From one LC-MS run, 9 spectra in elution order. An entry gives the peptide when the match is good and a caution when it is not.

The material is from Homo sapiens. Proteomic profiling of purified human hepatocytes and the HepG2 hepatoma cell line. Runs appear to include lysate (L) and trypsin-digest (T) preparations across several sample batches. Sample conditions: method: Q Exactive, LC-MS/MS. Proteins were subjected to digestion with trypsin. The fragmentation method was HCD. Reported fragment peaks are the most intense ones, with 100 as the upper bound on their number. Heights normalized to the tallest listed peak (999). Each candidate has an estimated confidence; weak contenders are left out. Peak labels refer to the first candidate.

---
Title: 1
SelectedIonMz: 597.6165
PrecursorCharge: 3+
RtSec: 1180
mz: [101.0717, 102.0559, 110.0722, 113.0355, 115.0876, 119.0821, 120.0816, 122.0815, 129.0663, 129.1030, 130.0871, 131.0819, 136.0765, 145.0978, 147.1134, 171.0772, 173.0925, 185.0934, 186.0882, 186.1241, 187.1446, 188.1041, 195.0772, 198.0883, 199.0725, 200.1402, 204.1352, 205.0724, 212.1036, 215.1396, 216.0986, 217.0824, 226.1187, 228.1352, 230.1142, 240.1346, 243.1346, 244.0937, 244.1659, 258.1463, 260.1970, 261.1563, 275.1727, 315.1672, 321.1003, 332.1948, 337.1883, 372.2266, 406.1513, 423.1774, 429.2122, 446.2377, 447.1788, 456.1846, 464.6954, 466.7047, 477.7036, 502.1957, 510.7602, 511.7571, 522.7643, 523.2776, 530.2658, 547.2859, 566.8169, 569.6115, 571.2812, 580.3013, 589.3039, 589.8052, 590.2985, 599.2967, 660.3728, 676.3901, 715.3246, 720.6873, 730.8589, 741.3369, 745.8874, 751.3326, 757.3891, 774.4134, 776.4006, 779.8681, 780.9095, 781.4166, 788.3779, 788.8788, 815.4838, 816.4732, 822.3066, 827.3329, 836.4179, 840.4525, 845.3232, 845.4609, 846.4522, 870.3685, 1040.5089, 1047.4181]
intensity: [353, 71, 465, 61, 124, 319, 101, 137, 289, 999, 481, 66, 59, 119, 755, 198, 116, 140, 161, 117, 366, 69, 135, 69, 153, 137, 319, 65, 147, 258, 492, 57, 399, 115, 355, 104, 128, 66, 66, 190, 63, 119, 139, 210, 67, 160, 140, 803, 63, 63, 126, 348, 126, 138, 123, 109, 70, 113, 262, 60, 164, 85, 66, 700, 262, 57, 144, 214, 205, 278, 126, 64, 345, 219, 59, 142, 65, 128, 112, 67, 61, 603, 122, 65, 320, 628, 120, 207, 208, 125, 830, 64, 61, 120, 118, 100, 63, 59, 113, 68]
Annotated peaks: 147.11 -> y1 +K, 204.14 -> y2 +G, 332.19 -> y3 +Q, 446.24 -> y4 +N, 547.29 -> y5 +T, 660.37 -> y6 +L, 774.41 -> y7 +N, 730.86 -> y13(2+), 788.38 -> y14(2+) +D, 216.10 -> b2 +TN, 423.18 -> b7(2+), 129.10 -> y1-H2O, 130.09 -> y1-NH3, 186.12 -> y2-H2O, 315.17 -> y3-NH3, 429.21 -> y4-NH3, 757.39 -> y7-NH3, 779.87 -> y14-NH3(2+), 198.09 -> b2-H2O, 199.07 -> b2-NH3, 827.33 -> b7-H2O, 464.70 -> b8-H2O(2+), 188.10 -> a2, 101.07 -> Imm-Q, 788.88 -> y14(2+)+i
Ranked matches: {"TNDDRN[Deamidated]QTANLTNQGK": "55%", "TNDDRNQ[Deamidated]TANLTNQGK": "40%"}
These differ only in where the modification sits.

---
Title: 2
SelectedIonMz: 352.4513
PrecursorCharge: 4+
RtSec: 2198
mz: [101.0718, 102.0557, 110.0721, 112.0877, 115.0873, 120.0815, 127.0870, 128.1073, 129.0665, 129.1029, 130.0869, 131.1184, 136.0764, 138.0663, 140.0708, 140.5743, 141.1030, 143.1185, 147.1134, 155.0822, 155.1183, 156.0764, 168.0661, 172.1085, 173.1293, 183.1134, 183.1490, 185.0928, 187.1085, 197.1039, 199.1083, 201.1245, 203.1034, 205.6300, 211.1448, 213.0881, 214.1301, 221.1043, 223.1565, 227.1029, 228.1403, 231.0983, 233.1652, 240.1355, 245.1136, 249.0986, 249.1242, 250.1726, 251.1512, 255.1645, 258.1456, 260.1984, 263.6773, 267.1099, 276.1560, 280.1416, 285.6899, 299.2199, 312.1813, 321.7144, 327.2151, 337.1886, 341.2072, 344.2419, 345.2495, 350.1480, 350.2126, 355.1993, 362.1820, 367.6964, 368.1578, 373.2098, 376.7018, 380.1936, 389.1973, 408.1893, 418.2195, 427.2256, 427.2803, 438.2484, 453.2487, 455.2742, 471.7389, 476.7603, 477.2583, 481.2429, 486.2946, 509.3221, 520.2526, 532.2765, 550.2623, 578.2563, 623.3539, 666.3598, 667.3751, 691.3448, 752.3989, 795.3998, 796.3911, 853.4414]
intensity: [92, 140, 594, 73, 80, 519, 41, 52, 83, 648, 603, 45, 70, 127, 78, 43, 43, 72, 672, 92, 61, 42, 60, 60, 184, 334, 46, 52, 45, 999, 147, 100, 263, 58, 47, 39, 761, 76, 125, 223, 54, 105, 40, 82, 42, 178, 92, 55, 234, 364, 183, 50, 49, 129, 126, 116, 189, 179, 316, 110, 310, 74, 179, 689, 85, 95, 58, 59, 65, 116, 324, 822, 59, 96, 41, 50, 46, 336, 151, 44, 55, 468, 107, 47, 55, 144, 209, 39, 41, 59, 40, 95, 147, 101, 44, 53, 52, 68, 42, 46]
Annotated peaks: 147.11 -> y1 +K, 276.16 -> y2 +E, 373.21 -> y3 +P, 187.11 -> y3(2+), 486.29 -> y4 +L, 623.35 -> y5 +H, 312.18 -> y5(2+), 752.40 -> y6 +E, 376.70 -> y6(2+), 853.44 -> y7 +T, 427.23 -> y7(2+), 476.76 -> y8(2+) +V, 214.13 -> b2 +GR, 327.22 -> b3 +L, 455.27 -> b4 +Q, 228.14 -> b4(2+), 129.10 -> y1-H2O, 130.09 -> y1-NH3, 258.15 -> y2-H2O, 355.20 -> y3-H2O, 367.70 -> y6-H2O(2+), 418.22 -> y7-H2O(2+), 532.28 -> y9-NH3(2+), 197.10 -> b2-NH3, 438.25 -> b4-NH3, 299.22 -> a3, 427.28 -> a4, 173.13 -> int VT-CO, 183.11 -> int VT-H2O, 183.15 -> int LP-CO, 199.11 -> int PE-CO, 201.12 -> int VT, 203.10 -> int TE-CO, 211.14 -> int LP, 213.09 -> int TE-H2O, 223.16 -> int HL-CO, 227.10 -> int PE, 231.10 -> int TE, 249.10 -> int EH-H2O, 251.15 -> int HL, 267.11 -> int EH, 350.15 -> int TEH-H2O, 362.18 -> int EHL-H2O, 368.16 -> int TEH, 380.19 -> int EHL, 481.24 -> int TEHL, 101.07 -> Imm-Q, 102.06 -> Imm-E, 110.07 -> Imm-H, 112.09 -> Imm-R-NH3, 477.26 -> y8(2+)+i
Ranked matches: {"GRLQVTEHLPEK": "99%"}
Modifications: none
Precursor mass error: +5.9 ppm
Residues whose order the peaks leave open: G1-R2

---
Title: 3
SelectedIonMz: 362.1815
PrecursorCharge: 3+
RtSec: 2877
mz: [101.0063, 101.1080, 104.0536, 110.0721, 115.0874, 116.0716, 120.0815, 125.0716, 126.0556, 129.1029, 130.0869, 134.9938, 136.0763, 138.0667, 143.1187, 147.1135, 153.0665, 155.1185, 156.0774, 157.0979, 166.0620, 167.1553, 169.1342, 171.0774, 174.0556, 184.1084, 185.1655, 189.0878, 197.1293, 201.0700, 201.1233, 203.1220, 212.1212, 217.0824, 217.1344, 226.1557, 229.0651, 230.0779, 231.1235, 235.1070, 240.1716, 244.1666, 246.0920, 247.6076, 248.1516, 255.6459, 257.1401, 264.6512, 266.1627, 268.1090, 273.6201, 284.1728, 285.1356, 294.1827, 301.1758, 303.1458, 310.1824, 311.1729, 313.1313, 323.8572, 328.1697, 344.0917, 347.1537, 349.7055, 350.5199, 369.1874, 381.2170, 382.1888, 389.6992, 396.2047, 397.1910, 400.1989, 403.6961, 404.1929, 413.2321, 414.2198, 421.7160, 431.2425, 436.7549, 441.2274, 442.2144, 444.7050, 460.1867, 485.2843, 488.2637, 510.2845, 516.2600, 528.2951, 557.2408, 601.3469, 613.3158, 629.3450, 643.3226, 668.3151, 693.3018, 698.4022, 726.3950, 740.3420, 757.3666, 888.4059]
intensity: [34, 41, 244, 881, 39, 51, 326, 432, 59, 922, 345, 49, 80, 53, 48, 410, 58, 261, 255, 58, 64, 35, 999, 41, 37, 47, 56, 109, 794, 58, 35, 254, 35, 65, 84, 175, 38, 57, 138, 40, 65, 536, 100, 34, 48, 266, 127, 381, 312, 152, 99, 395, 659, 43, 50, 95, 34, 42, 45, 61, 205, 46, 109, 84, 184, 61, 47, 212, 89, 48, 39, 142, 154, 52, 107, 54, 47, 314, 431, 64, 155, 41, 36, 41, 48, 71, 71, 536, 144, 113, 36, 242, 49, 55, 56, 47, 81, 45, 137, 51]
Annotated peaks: 147.11 -> y1 +K, 284.17 -> y2 +H, 431.24 -> y3 +F, 528.30 -> y4 +P, 264.65 -> y4(2+), 643.32 -> y5 +D, 757.37 -> y6 +N, 888.41 -> y7 +M, 444.71 -> y7(2+), 197.13 -> b2 +PV, 328.17 -> b3 +M, 442.21 -> b4 +N, 557.24 -> b5 +D, 129.10 -> y1-H2O, 130.09 -> y1-NH3, 266.16 -> y2-H2O, 413.23 -> y3-H2O, 414.22 -> y3-NH3, 510.28 -> y4-H2O, 740.34 -> y6-NH3, 169.13 -> a2, 230.08 -> int ND, 246.09 -> int MN, 257.14 -> int FH-CO, 285.14 -> int FH, 382.19 -> int PFH, 460.19 -> int VMND, 101.11 -> Imm-K, 104.05 -> Imm-M, 110.07 -> Imm-H, 120.08 -> Imm-F
Ranked matches: {"PVMNDPFHK": "99%"}
Modifications: none
Precursor mass error: +5.1 ppm
Residues whose order the peaks leave open: P1-V2

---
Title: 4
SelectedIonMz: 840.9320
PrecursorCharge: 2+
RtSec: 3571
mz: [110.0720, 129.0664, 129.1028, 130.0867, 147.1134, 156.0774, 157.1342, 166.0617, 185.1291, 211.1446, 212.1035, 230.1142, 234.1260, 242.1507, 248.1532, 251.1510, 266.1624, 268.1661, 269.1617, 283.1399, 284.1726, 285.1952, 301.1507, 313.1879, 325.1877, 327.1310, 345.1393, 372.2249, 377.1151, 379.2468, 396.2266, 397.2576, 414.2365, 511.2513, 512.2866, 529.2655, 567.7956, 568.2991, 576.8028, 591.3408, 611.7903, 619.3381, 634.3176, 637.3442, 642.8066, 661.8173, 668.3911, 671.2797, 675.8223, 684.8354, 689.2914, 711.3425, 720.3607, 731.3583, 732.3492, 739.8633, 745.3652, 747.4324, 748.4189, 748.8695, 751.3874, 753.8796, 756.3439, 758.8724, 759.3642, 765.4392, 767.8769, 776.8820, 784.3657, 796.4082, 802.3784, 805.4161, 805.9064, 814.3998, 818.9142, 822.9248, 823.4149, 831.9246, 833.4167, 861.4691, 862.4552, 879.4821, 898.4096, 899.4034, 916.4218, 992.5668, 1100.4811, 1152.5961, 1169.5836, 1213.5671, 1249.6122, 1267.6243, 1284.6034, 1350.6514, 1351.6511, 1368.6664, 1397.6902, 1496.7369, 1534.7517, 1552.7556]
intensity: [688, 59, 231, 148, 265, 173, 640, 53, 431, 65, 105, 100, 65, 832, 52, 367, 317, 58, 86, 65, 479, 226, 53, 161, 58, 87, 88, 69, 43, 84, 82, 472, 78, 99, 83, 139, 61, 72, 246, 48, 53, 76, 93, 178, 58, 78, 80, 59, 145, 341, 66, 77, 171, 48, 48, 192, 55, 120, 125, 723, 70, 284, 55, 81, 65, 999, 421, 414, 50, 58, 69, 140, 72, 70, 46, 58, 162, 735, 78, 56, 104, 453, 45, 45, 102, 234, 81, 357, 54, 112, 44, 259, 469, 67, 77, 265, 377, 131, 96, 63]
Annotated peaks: 147.11 -> y1 +K, 284.17 -> y2 +H, 397.26 -> y3 +L, 512.29 -> y4 +D, 668.39 -> y5 +R, 765.44 -> y6 +P, 879.48 -> y7 +N, 992.57 -> y8 +L, 1152.60 -> y9 +C[Carbamidomethyl], 576.80 -> y9(2+), 1267.62 -> y10 +D, 634.32 -> y10(2+), 1368.67 -> y11 +T, 684.84 -> y11(2+), 720.36 -> y12(2+) +A, 1496.74 -> y13 +G, 748.87 -> y13(2+), 805.42 -> y14(2+) +L, 185.13 -> b2 +AL, 242.15 -> b3 +G, 313.19 -> b4 +A, 414.24 -> b5 +T, 529.27 -> b6 +D, 689.29 -> b7 +C[Carbamidomethyl], 802.38 -> b8 +L, 916.42 -> b9 +N, 1169.58 -> b11 +PR, 1284.60 -> b12 +D, 642.81 -> b12(2+), 1397.69 -> b13 +L, 1534.75 -> b14 +H, 767.88 -> b14(2+), 129.10 -> y1-H2O, 130.09 -> y1-NH3, 266.16 -> y2-H2O, 379.25 -> y3-H2O, 747.43 -> y6-H2O, 748.42 -> y6-NH3, 861.47 -> y7-H2O, 862.46 -> y7-NH3, 567.80 -> y9-H2O(2+), 1249.61 -> y10-H2O, 1350.65 -> y11-H2O, 1351.65 -> y11-NH3, 739.86 -> y13-H2O(2+), 796.41 -> y14-H2O(2+), 396.23 -> b5-H2O, 511.25 -> b6-H2O, 671.28 -> b7-H2O, 784.37 -> b8-H2O, 898.41 -> b9-H2O, 899.40 -> b9-NH3, 758.87 -> b14-H2O(2+), 759.36 -> b14-NH3(2+), 157.13 -> a2, 285.20 -> a4, 831.92 -> precursor-H2O(2+), 129.07 -> int GA, 212.10 -> int NP, 230.11 -> int GAT, 251.15 -> int LH, 325.19 -> int LNP, 345.14 -> int GATD, 377.12 -> int TDC[Carbamidomethyl], 110.07 -> Imm-H, 568.30 -> y9-H2O(2+)+i
Ranked matches: {"ALGATDC[Carbamidomethyl]LNPRDLHK": "99%"}
Modifications: carbamidomethylation on C7
Precursor mass error: +4.8 ppm
Residues whose order the peaks leave open: none

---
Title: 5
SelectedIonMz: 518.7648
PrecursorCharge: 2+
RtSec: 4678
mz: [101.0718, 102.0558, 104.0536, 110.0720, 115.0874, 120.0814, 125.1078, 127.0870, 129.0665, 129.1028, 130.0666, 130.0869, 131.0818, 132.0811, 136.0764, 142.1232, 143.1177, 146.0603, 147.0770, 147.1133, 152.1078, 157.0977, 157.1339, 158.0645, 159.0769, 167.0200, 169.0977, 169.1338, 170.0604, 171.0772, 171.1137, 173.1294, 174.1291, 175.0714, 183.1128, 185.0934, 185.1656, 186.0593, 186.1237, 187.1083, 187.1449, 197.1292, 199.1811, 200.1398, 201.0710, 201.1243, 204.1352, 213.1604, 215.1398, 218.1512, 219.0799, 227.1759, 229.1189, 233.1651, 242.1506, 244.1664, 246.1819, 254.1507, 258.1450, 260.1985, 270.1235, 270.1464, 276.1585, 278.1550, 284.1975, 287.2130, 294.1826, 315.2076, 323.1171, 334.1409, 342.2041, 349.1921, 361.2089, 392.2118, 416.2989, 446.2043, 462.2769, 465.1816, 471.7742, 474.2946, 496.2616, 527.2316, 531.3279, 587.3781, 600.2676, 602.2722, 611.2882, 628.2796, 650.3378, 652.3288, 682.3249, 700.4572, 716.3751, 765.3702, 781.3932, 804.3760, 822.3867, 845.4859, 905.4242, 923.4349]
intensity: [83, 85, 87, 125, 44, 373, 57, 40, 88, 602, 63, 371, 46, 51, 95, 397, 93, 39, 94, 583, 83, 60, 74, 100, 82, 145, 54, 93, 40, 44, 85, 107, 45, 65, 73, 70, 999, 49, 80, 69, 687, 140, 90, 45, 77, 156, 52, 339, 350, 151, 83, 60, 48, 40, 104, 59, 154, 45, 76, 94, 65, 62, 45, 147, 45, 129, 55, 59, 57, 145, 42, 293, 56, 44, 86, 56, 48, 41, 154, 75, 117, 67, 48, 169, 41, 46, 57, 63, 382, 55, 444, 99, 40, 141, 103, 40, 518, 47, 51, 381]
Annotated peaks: 147.11 -> y1 +K, 278.16 -> y2 +M, 349.19 -> y3 +A, 462.28 -> y4 +L, 650.34 -> y6 +MG, 765.37 -> y7 +N[Deamidated], 822.39 -> y8 +G, 923.43 -> y9 +T, 215.14 -> b2 +IT, 129.10 -> y1-H2O, 130.09 -> y1-NH3, 905.42 -> y9-H2O, 197.13 -> b2-H2O, 254.15 -> b3-H2O, 187.14 -> a2, 244.17 -> a3, 242.15 -> int GLA, 104.05 -> Imm-M
Ranked matches: {"ITGN[Deamidated]MGLAMK": "99%"}
Modifications: deamidation on N4
Precursor mass error: +5.6 ppm
Residues whose order the peaks leave open: M5-G6

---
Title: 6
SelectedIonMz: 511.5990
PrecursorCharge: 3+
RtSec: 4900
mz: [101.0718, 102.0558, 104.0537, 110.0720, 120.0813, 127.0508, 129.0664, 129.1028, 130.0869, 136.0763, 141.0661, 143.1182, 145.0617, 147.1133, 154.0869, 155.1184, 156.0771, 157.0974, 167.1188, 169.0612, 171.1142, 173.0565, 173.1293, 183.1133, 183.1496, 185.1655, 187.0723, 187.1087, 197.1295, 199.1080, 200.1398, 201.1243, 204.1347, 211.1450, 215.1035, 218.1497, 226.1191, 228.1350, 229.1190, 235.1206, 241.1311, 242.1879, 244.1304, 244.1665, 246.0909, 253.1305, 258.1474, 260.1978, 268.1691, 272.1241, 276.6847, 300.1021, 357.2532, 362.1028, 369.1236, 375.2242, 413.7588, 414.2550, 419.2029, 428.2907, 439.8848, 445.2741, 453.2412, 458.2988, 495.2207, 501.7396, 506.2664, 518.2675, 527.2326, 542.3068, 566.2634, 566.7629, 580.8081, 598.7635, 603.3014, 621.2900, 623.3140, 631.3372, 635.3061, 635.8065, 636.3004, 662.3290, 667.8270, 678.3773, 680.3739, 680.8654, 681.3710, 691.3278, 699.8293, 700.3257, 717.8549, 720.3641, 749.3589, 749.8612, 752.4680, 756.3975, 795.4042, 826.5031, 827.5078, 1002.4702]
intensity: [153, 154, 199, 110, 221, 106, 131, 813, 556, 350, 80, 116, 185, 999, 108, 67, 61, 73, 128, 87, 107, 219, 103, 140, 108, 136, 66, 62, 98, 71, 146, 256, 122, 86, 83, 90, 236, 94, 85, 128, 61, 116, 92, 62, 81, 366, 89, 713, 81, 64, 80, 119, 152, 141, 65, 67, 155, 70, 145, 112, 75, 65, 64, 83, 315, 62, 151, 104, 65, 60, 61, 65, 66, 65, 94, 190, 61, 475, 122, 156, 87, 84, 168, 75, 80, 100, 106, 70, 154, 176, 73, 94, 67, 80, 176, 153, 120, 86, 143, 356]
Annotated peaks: 147.11 -> y1 +K, 260.20 -> y2 +I, 375.22 -> y3 +D, 506.27 -> y4 +M, 621.29 -> y5 +D, 720.36 -> y6 +V, 580.81 -> y10(2+), 631.34 -> y11(2+) +T, 680.87 -> y12(2+) +V, 173.06 -> b2 +DG, 272.12 -> b3 +V, 129.10 -> y1-H2O, 130.09 -> y1-NH3, 242.19 -> y2-H2O, 795.40 -> b8-H2O, 145.06 -> a2, 244.13 -> a3, 258.15 -> int GVT, 362.10 -> int DMD, 101.07 -> Imm-Q, 104.05 -> Imm-M, 681.37 -> y12(2+)+i
Ranked matches: {"DGVTRVGQVDMDIK": "99%"}
Modifications: none
Precursor mass error: +5.7 ppm
Residues whose order the peaks leave open: D1-G2, R5-Q8

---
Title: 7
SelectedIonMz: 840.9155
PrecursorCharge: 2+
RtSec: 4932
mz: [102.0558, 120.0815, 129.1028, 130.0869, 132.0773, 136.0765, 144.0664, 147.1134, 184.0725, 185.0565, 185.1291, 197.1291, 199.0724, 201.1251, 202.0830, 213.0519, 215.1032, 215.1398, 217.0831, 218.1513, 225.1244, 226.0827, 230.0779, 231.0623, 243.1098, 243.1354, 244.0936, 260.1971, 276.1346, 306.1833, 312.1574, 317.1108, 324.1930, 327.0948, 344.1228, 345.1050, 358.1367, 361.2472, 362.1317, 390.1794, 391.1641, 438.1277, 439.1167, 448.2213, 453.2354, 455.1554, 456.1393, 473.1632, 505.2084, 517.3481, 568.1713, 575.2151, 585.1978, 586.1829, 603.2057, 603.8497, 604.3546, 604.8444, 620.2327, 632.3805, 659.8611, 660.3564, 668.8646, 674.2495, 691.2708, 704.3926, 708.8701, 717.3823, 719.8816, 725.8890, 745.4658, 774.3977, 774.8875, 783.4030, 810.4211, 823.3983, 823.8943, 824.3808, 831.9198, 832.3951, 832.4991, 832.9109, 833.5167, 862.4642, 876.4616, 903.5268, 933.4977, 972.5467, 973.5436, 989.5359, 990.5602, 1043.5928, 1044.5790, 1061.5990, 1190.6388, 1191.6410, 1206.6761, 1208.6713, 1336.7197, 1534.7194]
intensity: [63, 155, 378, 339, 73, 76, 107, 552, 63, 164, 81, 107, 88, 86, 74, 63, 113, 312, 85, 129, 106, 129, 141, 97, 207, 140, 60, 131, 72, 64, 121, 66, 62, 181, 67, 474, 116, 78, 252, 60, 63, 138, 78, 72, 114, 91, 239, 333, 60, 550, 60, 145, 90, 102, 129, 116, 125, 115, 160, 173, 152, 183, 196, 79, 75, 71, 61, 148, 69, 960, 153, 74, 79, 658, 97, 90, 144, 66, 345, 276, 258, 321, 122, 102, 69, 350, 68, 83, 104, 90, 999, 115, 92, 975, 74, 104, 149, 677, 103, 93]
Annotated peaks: 147.11 -> y1 +K, 260.20 -> y2 +I, 361.25 -> y3 +T, 517.35 -> y4 +R, 632.38 -> y5 +D, 745.47 -> y6 +L, 832.50 -> y7 +S, 903.53 -> y8 +A, 990.56 -> y9 +S, 1061.60 -> y10 +A, 1208.67 -> y11 +F, 604.84 -> y11(2+), 1336.72 -> y12 +Q, 668.86 -> y12(2+), 725.89 -> y13(2+) +N, 783.40 -> y14(2+) +N[Deamidated], 231.06 -> b2 +DN[Deamidated], 345.11 -> b3 +N, 473.16 -> b4 +Q, 620.23 -> b5 +F, 691.27 -> b6 +A, 1534.72 -> b14, 129.10 -> y1-H2O, 130.09 -> y1-NH3, 972.55 -> y9-H2O, 973.54 -> y9-NH3, 1043.59 -> y10-H2O, 1044.58 -> y10-NH3, 1191.64 -> y11-NH3, 659.86 -> y12-H2O(2+), 660.36 -> y12-NH3(2+), 717.38 -> y13-NH3(2+), 774.40 -> y14-H2O(2+), 774.89 -> y14-NH3(2+), 213.05 -> b2-H2O, 327.09 -> b3-H2O, 455.16 -> b4-H2O, 456.14 -> b4-NH3, 603.21 -> b5-NH3, 674.25 -> b6-NH3, 317.11 -> a3, 831.92 -> precursor-H2O(2+), 832.40 -> precursor-NH3(2+), 197.13 -> int TI-H2O, 201.13 -> int SL, 202.08 -> int N[Deamidated]N-CO, 215.14 -> int TI, 230.08 -> int N[Deamidated]N, 243.11 -> int NQ, 276.13 -> int QF, 358.14 -> int N[Deamidated]NQ, 390.18 -> int NQF, 505.21 -> int N[Deamidated]NQF, 120.08 -> Imm-F
Ranked matches: {"DN[Deamidated]NQFASASLDRTIK": "90%", "DNN[Deamidated]QFASASLDRTIK": "10%"}
These differ only in where the modification sits.
Modifications: deamidation on N2
Precursor mass error: +3.0 ppm
Residues whose order the peaks leave open: none

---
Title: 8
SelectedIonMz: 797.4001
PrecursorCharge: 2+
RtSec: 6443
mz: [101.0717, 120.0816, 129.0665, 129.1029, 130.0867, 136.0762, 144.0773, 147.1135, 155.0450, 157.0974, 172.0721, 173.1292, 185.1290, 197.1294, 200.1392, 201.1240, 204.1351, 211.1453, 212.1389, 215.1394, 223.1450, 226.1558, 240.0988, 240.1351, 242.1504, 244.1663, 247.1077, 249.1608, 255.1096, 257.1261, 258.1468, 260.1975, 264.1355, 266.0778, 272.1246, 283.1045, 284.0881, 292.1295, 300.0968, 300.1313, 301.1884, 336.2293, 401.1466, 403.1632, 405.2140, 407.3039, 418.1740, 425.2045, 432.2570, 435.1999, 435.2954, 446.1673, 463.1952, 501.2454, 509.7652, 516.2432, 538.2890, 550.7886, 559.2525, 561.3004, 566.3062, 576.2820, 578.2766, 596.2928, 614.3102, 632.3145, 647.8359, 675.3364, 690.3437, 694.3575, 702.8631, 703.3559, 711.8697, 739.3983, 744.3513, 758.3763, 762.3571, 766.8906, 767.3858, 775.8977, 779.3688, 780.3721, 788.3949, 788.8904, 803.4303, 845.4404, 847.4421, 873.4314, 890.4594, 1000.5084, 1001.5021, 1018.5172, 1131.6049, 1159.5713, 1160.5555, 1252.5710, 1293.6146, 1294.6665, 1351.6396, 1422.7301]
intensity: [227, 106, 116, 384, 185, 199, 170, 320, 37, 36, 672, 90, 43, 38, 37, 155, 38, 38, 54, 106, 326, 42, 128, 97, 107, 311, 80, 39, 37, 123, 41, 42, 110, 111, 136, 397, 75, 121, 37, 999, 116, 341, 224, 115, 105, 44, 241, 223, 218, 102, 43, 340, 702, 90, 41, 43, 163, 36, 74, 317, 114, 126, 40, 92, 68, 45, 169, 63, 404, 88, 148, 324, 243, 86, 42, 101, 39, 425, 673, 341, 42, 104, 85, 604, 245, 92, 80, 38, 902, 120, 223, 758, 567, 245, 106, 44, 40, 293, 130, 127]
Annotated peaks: 147.11 -> y1 +K, 432.26 -> y3 +RE, 561.30 -> y4 +E, 690.34 -> y5 +E, 803.43 -> y6 +I, 890.46 -> y7 +S, 1018.52 -> y8 +Q, 509.77 -> y8(2+), 1131.60 -> y9 +L, 566.31 -> y9(2+), 1294.67 -> y10 +Y, 647.84 -> y10(2+), 1422.73 -> y11 +Q, 711.87 -> y11(2+), 172.07 -> b1 +[Carbamyl]-Q, 300.13 -> b2 +Q, 463.20 -> b3 +Y, 576.28 -> b4 +L, 129.10 -> y1-H2O, 130.09 -> y1-NH3, 258.15 -> y2-H2O, 873.43 -> y7-NH3, 1000.51 -> y8-H2O, 1001.50 -> y8-NH3, 501.25 -> y8-NH3(2+), 702.86 -> y11-H2O(2+), 703.36 -> y11-NH3(2+), 283.10 -> b2-NH3, 446.17 -> b3-NH3, 559.25 -> b4-NH3, 144.08 -> a1, 435.20 -> a3, 788.39 -> precursor-H2O(2+), 788.89 -> precursor-NH3(2+), 173.13 -> int SI-CO, 201.12 -> int SI, 242.15 -> int LQ, 264.14 -> int QY-CO, 292.13 -> int QY, 405.21 -> int QYL, 101.07 -> Imm-Q, 136.08 -> Imm-Y
Ranked matches: {"[Carbamyl]-QQYLQSIEEREK": "99%"}
Modifications: carbamylation on the N-terminus
Precursor mass error: +3.9 ppm
Residues whose order the peaks leave open: R10-E11

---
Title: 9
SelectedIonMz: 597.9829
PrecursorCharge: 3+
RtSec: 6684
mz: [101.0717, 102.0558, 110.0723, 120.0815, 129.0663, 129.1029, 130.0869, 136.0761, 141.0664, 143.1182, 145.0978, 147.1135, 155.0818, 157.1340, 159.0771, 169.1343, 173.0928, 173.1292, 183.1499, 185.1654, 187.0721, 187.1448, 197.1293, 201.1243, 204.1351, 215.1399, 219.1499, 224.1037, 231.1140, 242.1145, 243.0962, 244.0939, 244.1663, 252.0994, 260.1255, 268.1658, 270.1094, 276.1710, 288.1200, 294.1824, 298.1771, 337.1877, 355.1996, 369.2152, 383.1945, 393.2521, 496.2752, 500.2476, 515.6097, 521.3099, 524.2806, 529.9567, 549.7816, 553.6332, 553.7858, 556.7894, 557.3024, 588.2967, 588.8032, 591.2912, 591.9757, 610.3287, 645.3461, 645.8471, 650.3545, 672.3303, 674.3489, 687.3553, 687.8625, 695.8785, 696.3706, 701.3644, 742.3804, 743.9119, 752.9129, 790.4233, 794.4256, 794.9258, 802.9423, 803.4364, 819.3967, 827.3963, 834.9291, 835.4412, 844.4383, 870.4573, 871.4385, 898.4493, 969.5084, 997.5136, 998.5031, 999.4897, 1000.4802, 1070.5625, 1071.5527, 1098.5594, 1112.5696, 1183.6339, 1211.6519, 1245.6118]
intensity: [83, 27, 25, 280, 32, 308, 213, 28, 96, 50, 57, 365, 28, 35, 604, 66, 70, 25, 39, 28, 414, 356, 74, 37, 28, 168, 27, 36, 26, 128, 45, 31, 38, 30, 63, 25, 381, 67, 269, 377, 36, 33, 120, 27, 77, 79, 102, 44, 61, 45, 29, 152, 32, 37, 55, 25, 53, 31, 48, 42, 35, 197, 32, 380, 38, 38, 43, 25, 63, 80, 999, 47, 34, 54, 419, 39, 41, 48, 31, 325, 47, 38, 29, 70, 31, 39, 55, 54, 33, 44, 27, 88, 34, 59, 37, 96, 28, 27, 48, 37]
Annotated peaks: 147.11 -> y1 +K, 294.18 -> y2 +F, 393.25 -> y3 +V, 197.13 -> y3(2+), 521.31 -> y4 +Q, 650.35 -> y5 +Q[Deamidated], 835.44 -> y7 +GQ, 496.28 -> y8(2+) +R, 553.79 -> y9(2+) +D, 610.33 -> y10(2+) +L, 645.85 -> y11(2+) +A, 696.37 -> y12(2+) +T, 752.91 -> y13(2+) +L, 803.44 -> y14(2+) +T, 187.07 -> b2 +DA, 288.12 -> b3 +T, 129.10 -> y1-H2O, 130.09 -> y1-NH3, 276.17 -> y2-H2O, 687.86 -> y12-NH3(2+), 743.91 -> y13-H2O(2+), 794.43 -> y14-H2O(2+), 794.93 -> y14-NH3(2+), 270.11 -> b3-H2O, 383.19 -> b4-H2O, 159.08 -> a2, 260.13 -> a3, 591.98 -> precursor-H2O(3+), 145.10 -> int AT-CO, 155.08 -> int AT-H2O, 173.09 -> int AT, 187.14 -> int TL-CO, 215.14 -> int TL, 101.07 -> Imm-Q, 120.08 -> Imm-F
Ranked matches: {"DATLTALDRGQQ[Deamidated]QVFK": "90%"}
Modifications: deamidation on Q12
Precursor mass error: +5.9 ppm
Residues whose order the peaks leave open: D1-A2, G10-Q11